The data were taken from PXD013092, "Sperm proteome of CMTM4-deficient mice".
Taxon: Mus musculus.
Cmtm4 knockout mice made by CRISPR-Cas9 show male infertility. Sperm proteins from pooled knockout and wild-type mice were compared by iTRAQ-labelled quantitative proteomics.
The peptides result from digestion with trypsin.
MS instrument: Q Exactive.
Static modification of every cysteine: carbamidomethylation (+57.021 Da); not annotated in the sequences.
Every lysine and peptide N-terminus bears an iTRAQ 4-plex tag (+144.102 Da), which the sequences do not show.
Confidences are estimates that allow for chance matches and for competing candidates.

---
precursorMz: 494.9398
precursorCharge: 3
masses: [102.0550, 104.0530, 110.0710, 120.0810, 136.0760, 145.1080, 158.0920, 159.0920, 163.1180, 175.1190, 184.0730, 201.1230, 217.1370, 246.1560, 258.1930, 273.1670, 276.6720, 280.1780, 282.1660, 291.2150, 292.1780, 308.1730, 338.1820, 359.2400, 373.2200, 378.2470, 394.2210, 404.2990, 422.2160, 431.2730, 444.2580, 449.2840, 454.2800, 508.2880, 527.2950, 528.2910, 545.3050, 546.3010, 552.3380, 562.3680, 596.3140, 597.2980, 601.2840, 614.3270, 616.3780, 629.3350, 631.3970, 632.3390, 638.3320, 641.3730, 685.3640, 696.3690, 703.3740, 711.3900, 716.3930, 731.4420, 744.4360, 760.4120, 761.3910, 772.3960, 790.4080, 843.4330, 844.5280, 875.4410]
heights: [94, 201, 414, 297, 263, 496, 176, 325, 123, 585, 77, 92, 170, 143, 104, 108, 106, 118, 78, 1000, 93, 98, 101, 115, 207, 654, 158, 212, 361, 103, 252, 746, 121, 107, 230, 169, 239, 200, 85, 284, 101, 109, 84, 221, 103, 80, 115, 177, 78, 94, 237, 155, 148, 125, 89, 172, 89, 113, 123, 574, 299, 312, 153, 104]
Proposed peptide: IDATSASMLASK
Assignment confidence: 99%
Formula: C57[13C]6H111N15[15N]2O21S
Bond coverage: 11 of 11
From protein: Protein disulfide-isomerase A4 (Pdia4, P08003)
Protein positions: 113-124
Neutral mass: 1481.798 Da
Stretches of unproven order: none
Ions assigned:
ion	m/z
Imm-M	104.0530
intact tag	145.1080
b1	258.1930
y1	291.2150
b2	373.2200
y2	378.2470
y3-H2O	431.2730
b3	444.2580
y3	449.2840
b4-H2O	527.2950
b4	545.3050
y4	562.3680
b5-H2O	614.3270
b5	632.3390
b6-H2O	685.3640
b6	703.3740
b7-H2O	772.3960
b7	790.4080